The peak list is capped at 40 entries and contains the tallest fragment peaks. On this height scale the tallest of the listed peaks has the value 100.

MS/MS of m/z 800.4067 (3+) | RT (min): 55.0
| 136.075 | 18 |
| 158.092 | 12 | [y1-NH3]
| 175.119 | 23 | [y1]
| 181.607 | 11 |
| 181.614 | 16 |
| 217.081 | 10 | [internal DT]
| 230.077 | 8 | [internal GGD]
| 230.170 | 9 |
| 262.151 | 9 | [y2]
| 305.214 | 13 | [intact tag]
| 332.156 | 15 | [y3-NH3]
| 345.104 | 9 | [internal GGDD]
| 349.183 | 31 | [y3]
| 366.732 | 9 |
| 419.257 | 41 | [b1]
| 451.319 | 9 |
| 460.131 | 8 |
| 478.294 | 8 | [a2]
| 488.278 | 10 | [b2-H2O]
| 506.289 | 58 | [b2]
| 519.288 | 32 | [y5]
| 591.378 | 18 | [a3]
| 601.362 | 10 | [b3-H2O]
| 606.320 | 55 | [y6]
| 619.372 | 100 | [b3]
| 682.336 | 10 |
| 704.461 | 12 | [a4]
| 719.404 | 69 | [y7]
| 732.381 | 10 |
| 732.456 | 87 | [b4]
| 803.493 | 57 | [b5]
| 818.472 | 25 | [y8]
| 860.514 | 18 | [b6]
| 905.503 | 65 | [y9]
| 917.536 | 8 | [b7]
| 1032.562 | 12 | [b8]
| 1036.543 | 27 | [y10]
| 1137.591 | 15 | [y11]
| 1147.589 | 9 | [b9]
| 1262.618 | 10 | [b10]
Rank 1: [TMTpro]-NSLLAGGDDDTMSVISGISSR
ID confidence: 0.99
Elemental formula: C92[13C]7H168N26[15N]2O38S
Theoretical neutral mass: 2398.1971 Da
Intensity explained: 90%
Bonds covered: 19 of 20
From protein: Cohesin subunit SA-2 (STAG2, Q8N3U4)
Location: 1046-1066
Neutral mass: 2398.198 Da
Residues the ladder does not order: G17-I18

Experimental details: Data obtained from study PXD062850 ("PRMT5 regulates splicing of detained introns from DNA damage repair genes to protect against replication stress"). The sample was prepared from Homo sapiens. Sample conditions: material: Merkel cell carcinoma cells. Digestion: trypsin. MS2 spectra: HCD, acquired on Orbitrap Eclipse.